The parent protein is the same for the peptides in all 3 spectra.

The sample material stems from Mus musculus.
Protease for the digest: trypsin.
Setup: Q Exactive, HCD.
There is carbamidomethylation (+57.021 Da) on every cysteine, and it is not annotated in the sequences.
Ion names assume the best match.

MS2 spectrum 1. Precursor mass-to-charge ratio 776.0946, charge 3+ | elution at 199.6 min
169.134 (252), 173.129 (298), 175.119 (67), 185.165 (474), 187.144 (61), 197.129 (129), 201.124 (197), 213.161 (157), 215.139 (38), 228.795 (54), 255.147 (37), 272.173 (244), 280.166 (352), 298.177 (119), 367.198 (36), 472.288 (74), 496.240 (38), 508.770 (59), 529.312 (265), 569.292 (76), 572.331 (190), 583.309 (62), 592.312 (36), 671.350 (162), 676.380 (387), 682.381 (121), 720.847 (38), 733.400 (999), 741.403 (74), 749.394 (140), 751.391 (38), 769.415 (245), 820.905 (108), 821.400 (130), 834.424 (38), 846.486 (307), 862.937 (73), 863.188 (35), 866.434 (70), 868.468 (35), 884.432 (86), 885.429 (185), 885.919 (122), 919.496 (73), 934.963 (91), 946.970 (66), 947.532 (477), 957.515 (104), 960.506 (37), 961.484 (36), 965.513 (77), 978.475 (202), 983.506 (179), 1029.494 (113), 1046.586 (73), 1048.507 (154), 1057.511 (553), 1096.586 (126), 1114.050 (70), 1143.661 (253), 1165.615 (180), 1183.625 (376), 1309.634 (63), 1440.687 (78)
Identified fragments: y1 +R 175.12, y2 +P 272.17, y4 +SI 472.29, y5 +G 529.31, y6 +F 676.38, y7 +G 733.40, y8 +I 846.49, y9 +T 947.53, y11 +PV 1143.66, y11(2+) 572.33, b2 +SL 201.12, b8 868.47, b9 +D 983.51, b10 +L 1096.59, b11 +S 1183.63, b11(2+) 592.31, y2-NH3 255.15, b11-H2O 1165.62, b11-H2O(2+) 583.31, b18-NH3(2+) 919.50, a2 173.13, internal PV-CO 169.13, internal LV-CO 185.17, internal TI-CO 187.14, internal PV 197.13, internal LV 213.16, internal TI 215.14, internal LSP-H2O 280.17, internal LSP 298.18, internal PKDID 569.29, internal PKDIDL 682.38
Match: SLVDPKDIDLSPVTIGFGSIPR 99%

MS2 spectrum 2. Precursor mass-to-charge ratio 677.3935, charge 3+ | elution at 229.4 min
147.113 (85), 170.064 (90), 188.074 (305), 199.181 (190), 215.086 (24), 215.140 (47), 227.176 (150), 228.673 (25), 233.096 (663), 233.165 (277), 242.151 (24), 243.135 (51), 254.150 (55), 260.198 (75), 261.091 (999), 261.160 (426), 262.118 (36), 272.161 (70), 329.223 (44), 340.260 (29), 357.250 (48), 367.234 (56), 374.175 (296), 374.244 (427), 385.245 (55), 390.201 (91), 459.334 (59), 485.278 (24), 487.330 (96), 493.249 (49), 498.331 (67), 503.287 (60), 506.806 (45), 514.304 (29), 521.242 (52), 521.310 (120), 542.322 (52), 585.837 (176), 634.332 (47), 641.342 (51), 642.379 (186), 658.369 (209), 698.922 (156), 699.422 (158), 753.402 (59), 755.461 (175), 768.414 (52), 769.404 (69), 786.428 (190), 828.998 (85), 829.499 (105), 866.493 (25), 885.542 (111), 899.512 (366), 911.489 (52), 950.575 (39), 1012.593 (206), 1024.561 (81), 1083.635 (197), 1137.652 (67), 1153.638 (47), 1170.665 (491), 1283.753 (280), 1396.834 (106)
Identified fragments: y1 +K 147.11, y2 +L 260.20, y3 +N 374.24, y4 +F 521.31, y4(2+) 261.16, y5 +H 658.37, y6 +Q 786.43, y7 +L 899.51, y8 +I 1012.59, y8(2+) 506.81, y9 +A 1083.64, y9(2+) 542.32, y10 +S 1170.67, y10(2+) 585.84, y11 +L 1283.75, y11(2+) 642.38, y12 +L 1396.83, y12(2+) 698.92, y13(2+) +L 755.46, y14(2+) +F 829.00, y15(2+) +L 885.54, b2 +ME 261.09, b3 +L 374.18, b4 +F 521.24, b5 +L 634.33, y5-NH3 641.34, y6-NH3 769.40, y10-NH3 1153.64, a2 233.10, a4 493.25, internal LL-CO 199.18, internal EL-CO 215.14, internal LL 227.18, internal LQ 242.15, internal EL 243.14, internal LSA-H2O 254.15, internal FN 262.12, internal LSA 272.16, internal LLL 340.26, internal LLSA 385.25, internal ELF 390.20, internal LFLL 487.33, internal ELFL 503.29, y12(2+)+i 699.42, y14(2+)+i 829.50
Match: MELFLLLSAILQHFNLK 90%

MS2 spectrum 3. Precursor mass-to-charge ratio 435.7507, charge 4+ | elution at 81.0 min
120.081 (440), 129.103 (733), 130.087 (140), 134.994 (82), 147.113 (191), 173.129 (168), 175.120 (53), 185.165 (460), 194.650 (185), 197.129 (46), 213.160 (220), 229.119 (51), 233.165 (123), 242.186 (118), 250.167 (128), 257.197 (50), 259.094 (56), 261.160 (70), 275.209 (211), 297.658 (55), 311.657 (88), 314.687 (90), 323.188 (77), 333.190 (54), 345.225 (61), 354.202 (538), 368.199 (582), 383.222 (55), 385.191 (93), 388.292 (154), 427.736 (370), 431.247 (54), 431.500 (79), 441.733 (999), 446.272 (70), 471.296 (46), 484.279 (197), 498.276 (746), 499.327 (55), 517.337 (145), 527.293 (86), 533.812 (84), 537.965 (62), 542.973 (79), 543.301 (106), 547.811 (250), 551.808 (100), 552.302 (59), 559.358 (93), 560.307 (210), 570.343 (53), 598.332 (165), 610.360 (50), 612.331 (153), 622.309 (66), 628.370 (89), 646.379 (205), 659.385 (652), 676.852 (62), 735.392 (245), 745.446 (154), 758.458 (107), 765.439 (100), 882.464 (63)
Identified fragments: y1 +K 147.11, y2 +K 275.21, y3 +L 388.29, y3(2+) 194.65, y4 +E 517.34, y5 +E 646.38, y6 +V 745.45, y13(3+) 542.97, b4 527.29, b5 +A 598.33, b6 +H 735.39, b6(2+) 368.20, b7 +F 882.46, b7(2+) 441.73, b8(2+) +L 498.28, b9(2+) +V 547.81, b10(2+) +E 612.33, b11(2+) +E 676.85, y1-H2O 129.10, y1-NH3 130.09, y2-H2O 257.20, y4-H2O 499.33, y4-H2O(2+) 250.17, y5-H2O 628.37, y5-H2O(2+) 314.69, precursor-H2O(4+) 431.25, precursor-NH3(4+) 431.50, internal VE 229.12, internal FL-CO 233.17, internal LK 242.19, internal EE 259.09, internal FL 261.16, Imm-F 120.08
Match: IQREAHFLVEELKK 99%
Likely also present: IVVNLTGR, 2+, precursor 436.27. Ions: y1 175.12, b2 213.16, y3 333.19, y4 446.27, y6 659.39, y7 758.46

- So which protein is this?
  Cytochrome P450 2E1 (Cyp2e1, Q05421).

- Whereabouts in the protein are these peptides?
  IQREAHFLVEELKK (147-160), MELFLLLSAILQHFNLK (445-461), SLVDPKDIDLSPVTIGFGSIPR (462-483).

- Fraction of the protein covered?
  The peptides include 53 of the 493 residues of the protein (11%).